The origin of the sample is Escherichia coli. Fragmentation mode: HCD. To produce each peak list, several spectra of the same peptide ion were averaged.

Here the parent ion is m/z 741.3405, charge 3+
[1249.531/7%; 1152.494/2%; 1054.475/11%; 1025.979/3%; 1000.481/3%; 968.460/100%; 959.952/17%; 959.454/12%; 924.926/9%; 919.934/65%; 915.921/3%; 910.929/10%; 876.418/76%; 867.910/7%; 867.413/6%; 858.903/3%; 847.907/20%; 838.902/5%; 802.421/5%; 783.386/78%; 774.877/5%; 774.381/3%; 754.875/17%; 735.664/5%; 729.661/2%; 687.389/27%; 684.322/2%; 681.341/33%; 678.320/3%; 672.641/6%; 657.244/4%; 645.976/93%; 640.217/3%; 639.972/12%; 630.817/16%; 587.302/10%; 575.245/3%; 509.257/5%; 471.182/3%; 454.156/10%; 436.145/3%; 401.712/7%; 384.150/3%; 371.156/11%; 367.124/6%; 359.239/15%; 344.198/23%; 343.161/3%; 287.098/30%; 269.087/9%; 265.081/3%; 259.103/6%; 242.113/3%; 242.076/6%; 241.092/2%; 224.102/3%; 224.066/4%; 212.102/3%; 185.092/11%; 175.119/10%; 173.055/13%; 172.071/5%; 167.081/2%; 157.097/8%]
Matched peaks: 157.097 [int(GV)] | 167.081 [int(PS-H2O)] | 172.071 [b2] | 173.055 [int(GN(deam))] | 175.119 [y1] | 185.092 [int(PS)] | 224.102 [int(PSG-H2O)] | 242.113 [int(PSG)] | 259.103 [a3] | 269.087 [b3-H2O] | 287.098 [b3] | 344.198 [y6^2+] | 359.239 [y3] | 367.124 [b4-NH3] | 371.156 [int(PSGE)] | 384.150 [b4] | 401.712 [y7^2+] | 454.156 [b5-NH3] | 471.182 [b5] | 509.257 [y9^2+] | 575.245 [int(PSGEGF)] | 587.302 [y11^2+] | 630.817 [y12^2+] | 640.217 [b7-NH3] | 645.976 [y19^3+] | 657.244 [b7] | 681.341 [y13^2+] | 684.322 [y20^3+] | 687.389 [y6] | 735.664 [precursor-NH3^3+] | 754.875 [y14^2+] | 774.381 [y15-H2O^2+] | 774.877 [y15-NH3^2+] | 783.386 [y15^2+] | 802.421 [y7] | 838.902 [y16-H2O^2+] | 847.907 [y16^2+] | 867.413 [y17-H2O^2+] | 867.910 [y17-NH3^2+] | 876.418 [y17^2+] | 910.929 [y18-H2O^2+] | 919.934 [y18^2+] | 959.454 [y19-H2O^2+] | 959.952 [y19-NH3^2+] | 968.460 [y19^2+] | 1000.481 [y9-NH3] | 1025.979 [y20^2+] | 1054.475 [y21^2+]
Call: NGN(deam)PSGEGFTSGVTNN(deam)GRDALR, uncertain, 50%; or N(deam)GNPSGEGFTSGVTNN(deam)GRDALR, uncertain, 45%
Protein: Outer membrane porin C (ompC, P06996)
Protein's organism: Escherichia coli